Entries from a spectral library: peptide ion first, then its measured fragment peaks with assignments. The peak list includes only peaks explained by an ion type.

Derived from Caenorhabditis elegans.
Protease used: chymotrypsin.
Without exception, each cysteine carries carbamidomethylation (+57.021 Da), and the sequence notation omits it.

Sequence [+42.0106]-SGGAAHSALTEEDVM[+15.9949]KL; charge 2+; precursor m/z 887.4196
186.088 6 GGA internal
225.098 7 HS internal
243.171 9 y2-NH3
244.093 40 b3
247.112 5 VM[+15.9949] internal
260.197 47 y2
276.138 32 M[+15.9949]K internal
296.136 9 AHS internal
315.130 38 b4
343.235 13 y3-CH4SO
356.110 7 EED-H2O internal
374.120 6 EED internal
386.168 14 b5
407.233 23 y3
475.167 13 TEED internal
495.232 16 a6
503.735 6 b11-H2O^2
506.303 5 y4
523.227 50 b6
582.263 9 a7
592.248 13 b7-H2O
610.260 43 b7
663.286 29 b8-H2O
681.296 44 b8
766.386 7 a9
776.371 5 b9-H2O
794.381 47 b9
877.417 23 b10-H2O
895.430 18 b10
916.466 6 y8-CH4SO
980.458 7 y8
1006.461 12 b11-H2O
1024.474 18 b11
1029.551 7 y9-CH4SO
1100.588 9 y10-CH4SO
1135.500 6 b12-H2O
1153.516 16 b12
1164.586 5 y10
1187.620 12 y11-CH4SO
1250.530 21 b13-H2O
1268.542 100 b13
1324.676 8 y12-CH4SO
1339.619 11 a14
1367.610 26 b14
1450.650 12 b15-CH4SO
1514.649 5 b15
P(correct): 99%